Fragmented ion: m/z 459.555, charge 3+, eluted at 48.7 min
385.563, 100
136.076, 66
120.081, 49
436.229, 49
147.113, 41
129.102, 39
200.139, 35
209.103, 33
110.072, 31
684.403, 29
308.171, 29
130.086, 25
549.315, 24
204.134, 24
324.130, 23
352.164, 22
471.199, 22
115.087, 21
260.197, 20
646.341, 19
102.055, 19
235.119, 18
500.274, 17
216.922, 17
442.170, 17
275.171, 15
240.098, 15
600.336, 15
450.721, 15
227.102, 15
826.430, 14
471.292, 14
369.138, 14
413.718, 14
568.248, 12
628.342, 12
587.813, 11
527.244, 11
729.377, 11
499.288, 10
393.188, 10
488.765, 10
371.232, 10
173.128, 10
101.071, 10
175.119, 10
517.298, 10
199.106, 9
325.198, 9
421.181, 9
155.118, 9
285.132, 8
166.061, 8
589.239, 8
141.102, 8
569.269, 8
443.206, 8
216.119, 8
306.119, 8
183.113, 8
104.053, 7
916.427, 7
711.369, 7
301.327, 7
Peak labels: y1 +K at 147.113, y2 +I at 260.197, y4 +QE at 517.298, y5 +E at 646.341, b3 +GEH at 324.130, b4 +F at 471.199, b5 +P at 568.248, y1-H2O at 129.102, y1-NH3 at 130.086, y3-H2O at 371.232, y4-H2O at 499.288, y4-NH3 at 500.274, b3-H2O at 306.119, a4 at 443.206, immonium Q at 101.071, immonium E at 102.055, immonium H at 110.072, immonium F at 120.081, immonium Y at 136.076
Peptide call: GEHFPYEQEIK
Probability: 99%
Lower-ranked matches: nothing close
PTMs: none | Elemental formula: C63H89N15O20 | Monoisotopic mass: 1375.6408 Da | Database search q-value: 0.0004 | Taxon: Mus musculus
Apparently also in the isolation window: AHVQIPEEGPIGK, charge 3, m/z 458.92; its peaks: y2 at 204.134, b2 at 209.103, b3 at 308.171, b4 at 436.229, y5 at 471.292, b5 at 549.315, y6 at 600.336, y7 at 729.377, y8 at 826.430

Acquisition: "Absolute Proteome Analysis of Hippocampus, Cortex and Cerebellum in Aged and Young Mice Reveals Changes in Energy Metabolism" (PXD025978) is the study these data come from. The biological source of the sample is Mus musculus. Recorded for this sample: strain: C57BL/10J; extract: SDS lysate, MED FASP LysC and trypsin digest. Proteolytic enzyme: trypsin. Setup: Q Exactive HF, HCD.